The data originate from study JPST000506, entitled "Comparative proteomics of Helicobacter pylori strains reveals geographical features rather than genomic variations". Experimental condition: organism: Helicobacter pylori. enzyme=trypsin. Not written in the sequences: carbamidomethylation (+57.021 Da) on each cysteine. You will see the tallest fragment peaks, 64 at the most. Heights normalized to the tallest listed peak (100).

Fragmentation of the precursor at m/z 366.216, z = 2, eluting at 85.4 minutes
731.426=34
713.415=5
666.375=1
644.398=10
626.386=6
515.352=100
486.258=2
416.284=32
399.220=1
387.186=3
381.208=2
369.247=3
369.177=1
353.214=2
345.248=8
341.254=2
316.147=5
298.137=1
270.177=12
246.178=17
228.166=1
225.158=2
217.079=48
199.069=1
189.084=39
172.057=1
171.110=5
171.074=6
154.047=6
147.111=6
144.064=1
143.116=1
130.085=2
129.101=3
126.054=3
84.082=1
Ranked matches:
1) SEVAVVK 0.99
Calculated mass: 730.4225 Da
Matched intensity: 91%
Bonds covered: 6 of 6
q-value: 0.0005
Assigned peaks: y1-H2O = 129.101, y1-NH3 = 130.085, internal-VA-CO = 143.116, y1 = 147.111, internal-VA = 171.110, a2 = 189.084, b2-H2O = 199.069, b2 = 217.079, y2 = 246.178, internal-VAV = 270.177, b3-H2O = 298.137, b3 = 316.147, y3 = 345.248, b4-H2O = 369.177, internal-VAVV = 369.247, b4 = 387.186, internal-EVAV = 399.220, y4 = 416.284, b5 = 486.258, y5 = 515.352, y6-H2O = 626.386, y6 = 644.398, precursor = 731.426